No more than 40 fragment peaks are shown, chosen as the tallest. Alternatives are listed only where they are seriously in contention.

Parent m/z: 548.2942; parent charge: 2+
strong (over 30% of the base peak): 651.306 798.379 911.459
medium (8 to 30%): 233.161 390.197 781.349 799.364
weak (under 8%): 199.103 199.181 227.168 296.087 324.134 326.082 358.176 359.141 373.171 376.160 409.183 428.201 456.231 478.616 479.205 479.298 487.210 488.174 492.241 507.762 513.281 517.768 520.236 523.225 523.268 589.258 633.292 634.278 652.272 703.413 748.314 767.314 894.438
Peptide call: ALLFFNNEK - very high, 99%
PTMs: none
Precursor error: -2.0 ppm
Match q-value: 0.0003
Source protein: 26S proteasome regulatory subunit RPN12 (RPN12, P32496)
Residues whose order the peaks leave open: A1-L2, F5-N6, N7-K9
Identified fragments: y3-NH3 373.171, int FNN 376.160, y3 390.197, int FFN 409.183, y7²⁺ 456.231, y4-NH3 487.210, int FFNN 523.225, y5-H2O 633.292, y5-NH3 634.278, y5 651.306, y6-NH3 781.349, y6 798.379, y7-NH3 894.438, y7 911.459

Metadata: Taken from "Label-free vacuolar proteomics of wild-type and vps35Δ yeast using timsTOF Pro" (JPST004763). Sample from Saccharomyces cerevisiae. Vacuoles were isolated from wild-type and vps35 deletion Saccharomyces cerevisiae grown to stationary phase and analysed by label-free proteomics. The aim was to identify retromer cargoes that accumulate in vacuoles when the retromer subunit Vps35 is missing. Conditions of this sample: strain: BY4741; material: isolated vacuoles; genotype: vps35 deletion; time: stationary phase. The proteins were cleaved with trypsin. Instrument used: timsTOF Pro.